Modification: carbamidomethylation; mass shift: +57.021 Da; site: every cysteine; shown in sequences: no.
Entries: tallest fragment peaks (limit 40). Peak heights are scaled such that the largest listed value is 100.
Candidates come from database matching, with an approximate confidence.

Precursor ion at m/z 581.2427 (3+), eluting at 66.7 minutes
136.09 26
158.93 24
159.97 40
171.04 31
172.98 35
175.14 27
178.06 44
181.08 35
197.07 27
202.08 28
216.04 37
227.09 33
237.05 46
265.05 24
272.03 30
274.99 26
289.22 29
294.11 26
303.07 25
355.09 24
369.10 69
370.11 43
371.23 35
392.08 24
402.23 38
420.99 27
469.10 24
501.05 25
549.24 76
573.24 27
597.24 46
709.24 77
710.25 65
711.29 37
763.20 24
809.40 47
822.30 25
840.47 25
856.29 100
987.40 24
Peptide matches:
  TYSNECMFCFLNR [secure]
Modifications: only the fixed ones
Chemical formula: C74H108N20O23S3
Cleavages seen: 8 of 12
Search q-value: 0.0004
Stretches of unproven order: T1-Y2, S3-C6
What each peak is:
- 175.14: y1
- 289.22: y2
- 402.23: y3
- 202.08: y3 2+
- 549.24: y4
- 709.24: y5
- 355.09: y5 2+
- 856.29: y6
- 987.40: y7
- 265.05: b2
- 597.24: b9 2+
- 272.03: y2-NH3
- 369.10: b6-H2O 2+
- 237.05: a2
- 136.09: imm. Y

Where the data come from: Enzymatic digestion was performed using trypsin. Fragmentation was carried out by HCD. Fragment tolerance: 0.5 m/z.